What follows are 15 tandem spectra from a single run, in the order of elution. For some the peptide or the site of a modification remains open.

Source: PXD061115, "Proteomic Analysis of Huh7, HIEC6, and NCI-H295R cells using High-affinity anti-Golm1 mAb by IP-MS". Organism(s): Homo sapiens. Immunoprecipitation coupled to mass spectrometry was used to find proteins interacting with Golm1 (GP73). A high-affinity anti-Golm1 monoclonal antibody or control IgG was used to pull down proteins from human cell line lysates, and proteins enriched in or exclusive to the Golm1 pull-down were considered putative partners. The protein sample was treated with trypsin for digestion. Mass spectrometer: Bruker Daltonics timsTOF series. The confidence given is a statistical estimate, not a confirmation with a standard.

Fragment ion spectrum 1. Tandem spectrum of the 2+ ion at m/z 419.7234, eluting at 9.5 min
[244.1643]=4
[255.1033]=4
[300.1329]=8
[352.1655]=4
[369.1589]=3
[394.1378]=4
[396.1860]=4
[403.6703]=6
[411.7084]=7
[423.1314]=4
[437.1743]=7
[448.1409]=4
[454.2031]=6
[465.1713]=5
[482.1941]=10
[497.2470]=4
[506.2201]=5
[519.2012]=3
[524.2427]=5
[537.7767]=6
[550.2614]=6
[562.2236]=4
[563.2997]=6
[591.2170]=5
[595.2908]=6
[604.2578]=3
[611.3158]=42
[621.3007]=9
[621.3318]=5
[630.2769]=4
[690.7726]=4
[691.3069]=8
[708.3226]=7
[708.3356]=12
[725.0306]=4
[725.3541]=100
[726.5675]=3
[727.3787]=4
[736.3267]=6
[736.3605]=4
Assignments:
m/z 725.3541: y7
m/z 611.3158: y6
m/z 524.2427: b5
m/z 396.1860: b4
m/z 244.1643: y2
Best match: LND(-18.01)AQAPK
Reliability: 0.85

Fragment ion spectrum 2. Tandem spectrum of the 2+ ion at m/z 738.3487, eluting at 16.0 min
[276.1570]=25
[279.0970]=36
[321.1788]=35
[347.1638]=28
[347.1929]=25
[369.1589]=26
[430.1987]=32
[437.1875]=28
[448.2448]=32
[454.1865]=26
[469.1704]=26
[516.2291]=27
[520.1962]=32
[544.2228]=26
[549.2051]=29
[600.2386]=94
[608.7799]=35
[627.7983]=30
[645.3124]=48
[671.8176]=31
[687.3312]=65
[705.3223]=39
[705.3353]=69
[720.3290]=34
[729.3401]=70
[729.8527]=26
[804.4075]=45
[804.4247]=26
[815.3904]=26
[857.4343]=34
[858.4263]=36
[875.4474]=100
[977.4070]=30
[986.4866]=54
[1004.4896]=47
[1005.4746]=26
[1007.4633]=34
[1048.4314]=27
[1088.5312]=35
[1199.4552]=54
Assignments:
m/z 875.4474: y9
m/z 729.3401: precursor-H2O++
m/z 705.3353: y7
m/z 687.3312: y7-H2O
m/z 986.4866: y10-H2O
m/z 645.3124: y13++
m/z 1004.4896: y10
m/z 804.4075: y8
m/z 858.4263: y9-NH3
m/z 1088.5312: y11-NH3
m/z 857.4343: y9-H2O
m/z 448.2448: y4
m/z 454.1865: b5-H2O
m/z 276.1570: y2
m/z 347.1929: y3
Best match: GET(-18.01)TTEAVDAATAEK
Reliability: 0.30
Alternatives: GETT(-18.01)TEAVDAATAEK (prob. 0.30); GETTT(-18.01)EAVDAATAEK (prob. 0.30)

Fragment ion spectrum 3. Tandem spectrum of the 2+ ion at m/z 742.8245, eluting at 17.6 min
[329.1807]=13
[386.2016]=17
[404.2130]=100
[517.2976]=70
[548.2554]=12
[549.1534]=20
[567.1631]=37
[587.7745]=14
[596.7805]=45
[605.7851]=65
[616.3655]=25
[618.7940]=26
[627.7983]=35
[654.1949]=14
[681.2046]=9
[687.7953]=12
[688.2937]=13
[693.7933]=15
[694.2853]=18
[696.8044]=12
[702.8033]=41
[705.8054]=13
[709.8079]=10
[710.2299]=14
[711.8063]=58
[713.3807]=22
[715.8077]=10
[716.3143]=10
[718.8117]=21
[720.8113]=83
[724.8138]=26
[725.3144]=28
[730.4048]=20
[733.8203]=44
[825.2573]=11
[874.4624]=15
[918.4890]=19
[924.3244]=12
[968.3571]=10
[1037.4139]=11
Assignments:
m/z 404.2130: y4
m/z 517.2976: y5
m/z 733.8203: precursor-H2O++
m/z 567.1631: b5
m/z 616.3655: y6
m/z 713.3807: y7-NH3
m/z 730.4048: y7
m/z 549.1534: b5-H2O
m/z 918.4890: y9
m/z 386.2016: y4-H2O
m/z 654.1949: b6
m/z 329.1807: y3-H2O
m/z 968.3571: b9
Best match: DDPSQSTNVLGEAK with an aluminium ion in place of three protons (+23.958 Da) (unlocalised)
Reliability: 0.40

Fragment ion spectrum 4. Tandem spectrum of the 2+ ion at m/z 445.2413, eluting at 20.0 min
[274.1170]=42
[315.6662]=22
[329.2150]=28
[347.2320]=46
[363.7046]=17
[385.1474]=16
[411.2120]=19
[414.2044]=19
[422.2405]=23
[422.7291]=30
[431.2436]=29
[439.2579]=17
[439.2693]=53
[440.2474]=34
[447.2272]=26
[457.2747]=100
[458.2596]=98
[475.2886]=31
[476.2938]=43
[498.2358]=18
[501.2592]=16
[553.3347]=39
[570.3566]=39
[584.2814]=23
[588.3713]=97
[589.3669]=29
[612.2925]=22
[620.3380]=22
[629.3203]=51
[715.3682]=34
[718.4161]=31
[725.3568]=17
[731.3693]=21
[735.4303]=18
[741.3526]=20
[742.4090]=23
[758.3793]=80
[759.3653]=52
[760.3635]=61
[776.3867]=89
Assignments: no assignments
Best match: unknown

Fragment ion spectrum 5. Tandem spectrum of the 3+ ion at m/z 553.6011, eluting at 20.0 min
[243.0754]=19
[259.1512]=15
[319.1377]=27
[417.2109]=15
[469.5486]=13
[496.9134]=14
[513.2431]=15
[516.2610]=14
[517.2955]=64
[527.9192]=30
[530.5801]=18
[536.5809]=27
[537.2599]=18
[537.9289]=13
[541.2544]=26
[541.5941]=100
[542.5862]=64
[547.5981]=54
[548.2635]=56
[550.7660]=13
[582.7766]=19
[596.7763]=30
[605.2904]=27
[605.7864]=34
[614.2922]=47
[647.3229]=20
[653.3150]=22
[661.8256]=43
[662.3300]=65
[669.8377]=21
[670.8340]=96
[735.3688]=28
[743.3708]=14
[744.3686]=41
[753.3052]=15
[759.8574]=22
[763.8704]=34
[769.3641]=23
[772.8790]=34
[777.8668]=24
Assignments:
m/z 670.8340: y12++
m/z 662.3300: y12-H2O++ isotope
m/z 517.2955: y5
m/z 547.5981: precursor-H2O+++
m/z 614.2922: y11++
m/z 661.8256: y12-H2O++
m/z 744.3686: y13++
m/z 605.7864: y11-NH3++
m/z 772.8790: y14++
m/z 763.8704: y14-H2O++
m/z 735.3688: y13-H2O++
m/z 605.2904: y11-H2O++
m/z 319.1377: b3
m/z 541.2544: y10-H2O++
m/z 259.1512: y5++
m/z 753.3052: y7-H2O
m/z 743.3708: b7-NH3
Best match: NGFIQSLKDDPSVSK + an aluminium ion in place of three protons (+23.958 Da) (site open)
Reliability: 0.40

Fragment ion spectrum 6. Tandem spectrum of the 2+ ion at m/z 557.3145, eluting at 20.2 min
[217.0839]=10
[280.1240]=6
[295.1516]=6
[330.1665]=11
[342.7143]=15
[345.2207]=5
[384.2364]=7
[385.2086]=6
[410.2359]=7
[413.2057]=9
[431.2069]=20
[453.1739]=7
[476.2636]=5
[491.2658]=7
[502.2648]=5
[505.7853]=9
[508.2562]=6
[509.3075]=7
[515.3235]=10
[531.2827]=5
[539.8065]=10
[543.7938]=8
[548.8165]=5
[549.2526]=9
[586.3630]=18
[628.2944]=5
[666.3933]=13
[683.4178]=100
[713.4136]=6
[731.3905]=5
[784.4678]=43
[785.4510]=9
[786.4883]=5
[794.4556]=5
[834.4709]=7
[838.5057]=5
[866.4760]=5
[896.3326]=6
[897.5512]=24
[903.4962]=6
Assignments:
m/z 683.4178: y6
m/z 784.4678: y7
m/z 897.5512: y8
m/z 431.2069: b4
m/z 666.3933: y6-NH3
m/z 330.1665: b3
m/z 217.0839: b2
m/z 413.2057: b4-H2O
m/z 345.2207: y3
Best match: TDLTLPQLGR
Reliability: 0.60

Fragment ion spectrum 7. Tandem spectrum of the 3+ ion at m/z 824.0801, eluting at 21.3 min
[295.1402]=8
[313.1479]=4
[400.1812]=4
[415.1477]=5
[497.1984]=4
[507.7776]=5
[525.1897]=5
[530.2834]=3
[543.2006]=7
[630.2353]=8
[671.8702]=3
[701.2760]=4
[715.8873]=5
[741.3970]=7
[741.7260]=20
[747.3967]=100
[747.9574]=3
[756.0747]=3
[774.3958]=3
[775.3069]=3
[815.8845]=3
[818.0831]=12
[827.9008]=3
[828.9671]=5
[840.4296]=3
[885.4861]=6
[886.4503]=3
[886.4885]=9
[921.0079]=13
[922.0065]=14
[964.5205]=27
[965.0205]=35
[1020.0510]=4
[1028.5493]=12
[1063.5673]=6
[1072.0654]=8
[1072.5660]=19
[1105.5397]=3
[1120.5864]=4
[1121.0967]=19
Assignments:
m/z 747.3967: y21+++
m/z 965.0205: y18++ isotope
m/z 964.5205: y18++
m/z 1072.5660: y20++ isotope
m/z 921.0079: y17++
m/z 1028.5493: y19++
m/z 818.0831: precursor-H2O+++
m/z 630.2353: b6
m/z 1072.0654: y20++
m/z 295.1402: int. PSQ-H2O
m/z 543.2006: b5
m/z 1063.5673: y20-NH3++
m/z 415.1477: b4
m/z 525.1897: b5-H2O
m/z 507.7776: y9++
m/z 1120.5864: y21++
m/z 1020.0510: y19-NH3++
m/z 400.1812: int. PSQS
m/z 313.1479: int. PSQ
m/z 886.4503: y8
m/z 1105.5397: b21-NH3++
m/z 840.4296: b16-H2O++
m/z 530.2834: y5
Best match: DDPSQSTNVLGE(+14.02)AKKLNESQAPK
Reliability: 0.25

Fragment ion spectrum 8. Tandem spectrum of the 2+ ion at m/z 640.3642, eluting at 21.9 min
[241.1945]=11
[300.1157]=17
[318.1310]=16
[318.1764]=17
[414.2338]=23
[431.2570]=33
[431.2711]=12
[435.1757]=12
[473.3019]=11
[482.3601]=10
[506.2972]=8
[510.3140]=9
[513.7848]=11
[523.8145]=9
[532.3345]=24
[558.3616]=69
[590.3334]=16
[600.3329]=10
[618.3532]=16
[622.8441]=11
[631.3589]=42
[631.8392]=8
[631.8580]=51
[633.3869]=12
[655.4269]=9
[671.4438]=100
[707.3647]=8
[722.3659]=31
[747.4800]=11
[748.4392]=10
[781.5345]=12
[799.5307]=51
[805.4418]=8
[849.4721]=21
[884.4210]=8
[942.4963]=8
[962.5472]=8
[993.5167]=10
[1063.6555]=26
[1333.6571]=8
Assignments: no assignments
Best match: no peptide assigned

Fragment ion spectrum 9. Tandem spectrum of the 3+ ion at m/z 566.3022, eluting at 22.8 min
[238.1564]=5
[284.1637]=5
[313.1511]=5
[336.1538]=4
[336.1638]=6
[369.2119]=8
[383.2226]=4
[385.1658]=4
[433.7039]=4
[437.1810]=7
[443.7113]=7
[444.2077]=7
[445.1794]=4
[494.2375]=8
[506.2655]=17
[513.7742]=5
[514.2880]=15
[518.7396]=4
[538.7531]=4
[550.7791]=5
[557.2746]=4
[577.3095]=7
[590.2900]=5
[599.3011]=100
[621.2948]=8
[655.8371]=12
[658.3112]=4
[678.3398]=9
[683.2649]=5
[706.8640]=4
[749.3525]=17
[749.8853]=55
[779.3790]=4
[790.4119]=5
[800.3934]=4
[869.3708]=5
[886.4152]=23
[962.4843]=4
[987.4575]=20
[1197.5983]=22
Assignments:
m/z 599.3011: y9++
m/z 749.8853: y12++
m/z 886.4152: y6
m/z 1197.5983: y9
m/z 987.4575: y7
m/z 749.3525: y5
m/z 506.2655: y3
m/z 655.8371: y10++
m/z 369.2119: b4-H2O
m/z 494.2375: y7++
m/z 621.2948: y4
m/z 577.3095: int. PITHQ
m/z 443.7113: y6++
m/z 590.2900: y9-H2O++
m/z 550.7791: y8++
m/z 790.4119: y13-H2O++
Best match: VVSTLPITHQDW(+31.99)LR
Reliability: 0.85

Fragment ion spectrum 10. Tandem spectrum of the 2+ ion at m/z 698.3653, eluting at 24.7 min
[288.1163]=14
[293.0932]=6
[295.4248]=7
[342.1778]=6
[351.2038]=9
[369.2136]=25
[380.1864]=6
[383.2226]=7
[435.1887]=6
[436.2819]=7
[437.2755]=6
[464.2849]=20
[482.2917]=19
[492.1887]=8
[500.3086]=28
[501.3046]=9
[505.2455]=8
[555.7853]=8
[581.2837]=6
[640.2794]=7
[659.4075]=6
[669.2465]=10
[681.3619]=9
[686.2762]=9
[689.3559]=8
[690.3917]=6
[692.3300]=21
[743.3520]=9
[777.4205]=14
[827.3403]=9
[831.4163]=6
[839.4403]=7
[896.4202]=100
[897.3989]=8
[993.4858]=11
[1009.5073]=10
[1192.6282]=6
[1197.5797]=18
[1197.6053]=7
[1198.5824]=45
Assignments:
m/z 896.4202: y7
m/z 500.3086: b5
m/z 369.2136: b4-H2O
m/z 692.3300: int. PITHQD
m/z 482.2917: b5-H2O
m/z 1197.5797: y10
m/z 1009.5073: y8
m/z 686.2762: y5
m/z 555.7853: y9++
m/z 689.3559: precursor-H2O++
Best match: VVSTLPITHQDW
Reliability: 0.90

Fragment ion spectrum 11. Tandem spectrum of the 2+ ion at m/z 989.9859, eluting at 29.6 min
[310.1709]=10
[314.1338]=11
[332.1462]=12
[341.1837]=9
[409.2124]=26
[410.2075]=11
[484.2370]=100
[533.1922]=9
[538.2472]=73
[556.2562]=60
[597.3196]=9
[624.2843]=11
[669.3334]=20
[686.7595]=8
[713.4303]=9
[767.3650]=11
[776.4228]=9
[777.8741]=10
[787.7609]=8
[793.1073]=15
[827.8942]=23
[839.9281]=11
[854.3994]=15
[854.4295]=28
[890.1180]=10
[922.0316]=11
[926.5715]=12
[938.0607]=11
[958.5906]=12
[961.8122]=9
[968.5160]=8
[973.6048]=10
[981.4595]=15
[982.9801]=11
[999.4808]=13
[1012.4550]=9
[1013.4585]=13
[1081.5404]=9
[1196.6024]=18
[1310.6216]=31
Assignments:
m/z 484.2370: y4
m/z 538.2472: b5-H2O
m/z 556.2562: b5
m/z 1310.6216: y11
m/z 854.4295: y7
m/z 409.2124: b4-H2O
m/z 669.3334: b6
m/z 981.4595: precursor-NH3++
m/z 314.1338: int. T(-18.01)TE
m/z 310.1709: y2
m/z 1012.4550: b9
m/z 597.3196: y5
m/z 1081.5404: y9
Best match: ELT(-18.01)TEIDNNIEQISSYK
Reliability: 0.35
Alternatives: ELTT(-18.01)EIDNNIEQISSYK (prob. 0.35); E(-18.01)LTTEIDNNIEQISSYK (prob. 0.15)

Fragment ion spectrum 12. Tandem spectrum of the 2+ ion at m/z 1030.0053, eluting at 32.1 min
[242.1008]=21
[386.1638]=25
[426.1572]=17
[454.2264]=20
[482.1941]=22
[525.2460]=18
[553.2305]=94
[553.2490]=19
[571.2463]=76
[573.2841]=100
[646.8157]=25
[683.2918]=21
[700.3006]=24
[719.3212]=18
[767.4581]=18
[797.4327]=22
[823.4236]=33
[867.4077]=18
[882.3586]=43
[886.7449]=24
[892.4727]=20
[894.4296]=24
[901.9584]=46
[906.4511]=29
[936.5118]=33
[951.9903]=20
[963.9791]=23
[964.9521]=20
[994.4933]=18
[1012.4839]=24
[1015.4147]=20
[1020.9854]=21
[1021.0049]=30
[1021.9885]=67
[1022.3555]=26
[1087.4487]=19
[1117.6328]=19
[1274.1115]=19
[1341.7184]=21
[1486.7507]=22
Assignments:
m/z 573.2841: y5
m/z 553.2305: b5-H2O
m/z 571.2463: b5
m/z 936.5118: y8
m/z 823.4236: y7
m/z 1021.0049: precursor-H2O++
m/z 386.1638: b3
m/z 700.3006: b6-H2O
m/z 1486.7507: b12
m/z 482.1941: b4-H2O
m/z 1341.7184: y11
Best match: EQQNAFYEILHLPNLTE
Reliability: 0.90

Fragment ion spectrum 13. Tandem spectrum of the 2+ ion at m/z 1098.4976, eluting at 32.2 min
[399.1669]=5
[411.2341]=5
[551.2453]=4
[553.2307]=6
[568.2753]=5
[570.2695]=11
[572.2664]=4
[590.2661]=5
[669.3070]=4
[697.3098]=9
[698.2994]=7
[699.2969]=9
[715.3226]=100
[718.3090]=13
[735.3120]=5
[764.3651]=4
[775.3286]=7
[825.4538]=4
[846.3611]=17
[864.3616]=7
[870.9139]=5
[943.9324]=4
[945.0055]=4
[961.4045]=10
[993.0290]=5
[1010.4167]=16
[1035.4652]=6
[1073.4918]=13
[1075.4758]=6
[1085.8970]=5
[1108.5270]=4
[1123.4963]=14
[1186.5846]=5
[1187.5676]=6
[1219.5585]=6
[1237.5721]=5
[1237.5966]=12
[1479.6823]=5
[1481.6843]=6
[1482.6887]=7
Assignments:
m/z 715.3226: y6
m/z 846.3611: y7
m/z 1010.4167: b8
m/z 1123.4963: b9
m/z 718.3090: b6
m/z 1073.4918: y9
m/z 697.3098: y6-H2O
m/z 698.2994: y6-NH3
m/z 1482.6887: b12 isotope
m/z 864.3616: b7-NH3
m/z 553.2307: b5-H2O
m/z 1219.5585: b10-NH3
m/z 1481.6843: b12
m/z 1186.5846: y10
Best match: EQQNAFYEILNMPNLNEE
Reliability: 0.90

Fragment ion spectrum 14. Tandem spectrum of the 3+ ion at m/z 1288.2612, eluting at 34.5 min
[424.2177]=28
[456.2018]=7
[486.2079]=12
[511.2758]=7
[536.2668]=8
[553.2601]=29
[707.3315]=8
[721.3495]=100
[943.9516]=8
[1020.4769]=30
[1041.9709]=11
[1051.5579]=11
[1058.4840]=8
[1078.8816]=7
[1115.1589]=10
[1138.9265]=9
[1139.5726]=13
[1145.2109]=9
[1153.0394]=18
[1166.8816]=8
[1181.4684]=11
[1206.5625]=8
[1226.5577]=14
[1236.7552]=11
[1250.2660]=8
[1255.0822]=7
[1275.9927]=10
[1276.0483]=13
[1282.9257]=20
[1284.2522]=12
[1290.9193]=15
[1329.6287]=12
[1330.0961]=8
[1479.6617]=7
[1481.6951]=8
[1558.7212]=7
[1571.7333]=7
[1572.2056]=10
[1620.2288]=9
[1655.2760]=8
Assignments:
m/z 721.3495: y6
m/z 1020.4769: y9
m/z 553.2601: y4
m/z 424.2177: y3
m/z 486.2079: int. QWNG
m/z 1655.2760: b28++
m/z 1206.5625: y10
m/z 1558.7212: b13
Best match: DKVSLTC(+57.02)MITDFFPEDITVEWQWNGQPAENYK at M+1
Reliability: 0.45
Alternatives: DKVSLTC(+57.02)MITDFFPEDITVEWQ(+0.98)WNGQPAENYK (prob. 0.10)

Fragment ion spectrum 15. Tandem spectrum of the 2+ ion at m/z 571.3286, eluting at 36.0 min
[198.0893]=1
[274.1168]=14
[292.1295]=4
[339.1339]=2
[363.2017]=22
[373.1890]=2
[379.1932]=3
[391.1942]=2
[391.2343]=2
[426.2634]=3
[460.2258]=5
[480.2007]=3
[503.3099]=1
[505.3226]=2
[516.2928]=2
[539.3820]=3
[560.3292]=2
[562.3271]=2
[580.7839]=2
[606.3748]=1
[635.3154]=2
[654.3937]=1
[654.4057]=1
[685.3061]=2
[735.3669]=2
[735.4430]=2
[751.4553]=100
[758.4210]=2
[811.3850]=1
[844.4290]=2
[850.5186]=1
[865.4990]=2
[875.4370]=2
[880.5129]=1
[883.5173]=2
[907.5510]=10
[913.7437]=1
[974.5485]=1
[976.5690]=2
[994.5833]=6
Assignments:
m/z 751.4553: y6
m/z 363.2017: a4
m/z 274.1168: b3-H2O
m/z 907.5510: y8
m/z 994.5833: y9
m/z 292.1295: b3
m/z 391.1942: b4
m/z 976.5690: y9-H2O
m/z 562.3271: precursor-H2O++
Best match: FSGVLRAHVR
Reliability: 0.25